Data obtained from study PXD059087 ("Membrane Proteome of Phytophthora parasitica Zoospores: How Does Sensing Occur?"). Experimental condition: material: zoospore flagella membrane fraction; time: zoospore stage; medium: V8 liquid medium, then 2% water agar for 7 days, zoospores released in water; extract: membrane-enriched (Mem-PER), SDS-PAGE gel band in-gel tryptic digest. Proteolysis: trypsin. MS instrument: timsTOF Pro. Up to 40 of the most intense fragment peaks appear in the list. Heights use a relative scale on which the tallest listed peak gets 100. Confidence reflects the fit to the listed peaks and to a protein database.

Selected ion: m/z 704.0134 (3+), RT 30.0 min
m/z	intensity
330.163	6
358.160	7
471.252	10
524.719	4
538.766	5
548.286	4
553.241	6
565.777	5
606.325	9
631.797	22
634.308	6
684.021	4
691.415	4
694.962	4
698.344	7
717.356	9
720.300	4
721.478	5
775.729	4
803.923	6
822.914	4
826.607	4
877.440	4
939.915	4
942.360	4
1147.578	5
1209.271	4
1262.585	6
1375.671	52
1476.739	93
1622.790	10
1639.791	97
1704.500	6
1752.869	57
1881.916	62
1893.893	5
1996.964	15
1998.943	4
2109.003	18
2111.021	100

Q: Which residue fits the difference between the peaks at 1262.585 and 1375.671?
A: The two peaks differ by 113.086; this matches leucine or isoleucine (L/I), residue mass 113.084.

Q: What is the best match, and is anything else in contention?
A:
1) LDELYTLDADDDRVDITK, 99%

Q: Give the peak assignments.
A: 330.163 = a3 | 358.160 = b3 | 471.252 = b4 | 538.766 = y9^2 | 565.777 = y10-17^2 | 631.797 = y11^2 | 634.308 = b5 | 698.344 = p-17^3 | 717.356 = b6-18 | 1147.578 = y10 | 1262.585 = y11 | 1375.671 = y12 | 1476.739 = y13 | 1639.791 = y14 | 1752.869 = y15 | 1881.916 = y16 | 1996.964 = y17

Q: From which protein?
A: Uncharacterized protein (L916_15141, W2IDC4), residues 3894 to 3911; number of other genes with the same peptide: 5.

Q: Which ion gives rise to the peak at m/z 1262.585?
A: At m/z 1262.585: y11, corresponding to the last 11 residues (DADDDRVDITK), charge 1+.